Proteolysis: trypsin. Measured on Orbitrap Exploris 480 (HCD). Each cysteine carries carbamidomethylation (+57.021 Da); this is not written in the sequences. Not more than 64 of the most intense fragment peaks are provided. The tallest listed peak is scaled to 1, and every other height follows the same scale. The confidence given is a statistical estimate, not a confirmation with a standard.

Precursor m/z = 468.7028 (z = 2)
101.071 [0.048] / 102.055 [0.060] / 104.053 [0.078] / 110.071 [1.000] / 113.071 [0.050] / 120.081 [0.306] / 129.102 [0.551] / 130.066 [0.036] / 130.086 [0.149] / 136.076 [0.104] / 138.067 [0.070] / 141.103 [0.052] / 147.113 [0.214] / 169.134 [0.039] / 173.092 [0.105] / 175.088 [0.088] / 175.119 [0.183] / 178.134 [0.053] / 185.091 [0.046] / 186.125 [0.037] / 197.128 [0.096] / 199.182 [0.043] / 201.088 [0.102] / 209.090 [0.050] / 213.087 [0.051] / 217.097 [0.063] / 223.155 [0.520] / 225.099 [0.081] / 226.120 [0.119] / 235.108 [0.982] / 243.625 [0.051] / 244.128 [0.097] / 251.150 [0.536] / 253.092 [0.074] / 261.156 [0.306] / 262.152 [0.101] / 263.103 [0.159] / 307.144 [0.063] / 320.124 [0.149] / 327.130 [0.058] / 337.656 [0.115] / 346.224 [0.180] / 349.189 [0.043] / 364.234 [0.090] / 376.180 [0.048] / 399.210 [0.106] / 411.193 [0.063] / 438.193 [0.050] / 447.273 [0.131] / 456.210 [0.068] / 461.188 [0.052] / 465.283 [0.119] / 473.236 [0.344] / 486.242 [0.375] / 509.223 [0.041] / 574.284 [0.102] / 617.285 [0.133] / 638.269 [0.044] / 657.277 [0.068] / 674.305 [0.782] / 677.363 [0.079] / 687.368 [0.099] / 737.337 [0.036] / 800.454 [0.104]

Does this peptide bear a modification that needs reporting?
The answer is no.

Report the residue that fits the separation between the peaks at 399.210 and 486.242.
The gap is 87.032, which matches serine (S), residue mass 87.032.

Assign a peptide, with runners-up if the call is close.
DFGMSHSR
ID confidence: 0.99
Competing matches: none in contention

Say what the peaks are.
y1 at 175.119, y2 at 262.152, y3 at 399.210, y4 at 486.242, y4++ at 243.625, y5 at 617.285, y6 at 674.305, y6++ at 337.656, y7++ at 411.193, b2 at 263.103, b3 at 320.124, y6-NH3 at 657.277, a2 at 235.108, internal SH at 225.099, M immonium at 104.053, H immonium at 110.071, F immonium at 120.081
Likely also present: HLLTPDNK/2 at m/z 469.26, with y1 at 147.113, b2 at 251.150, y2 at 261.156, b3 at 364.234, y3 at 376.180, b4 at 465.283, y4 at 473.236, y5 at 574.284, b6 at 677.363, y6 at 687.368, y7 at 800.454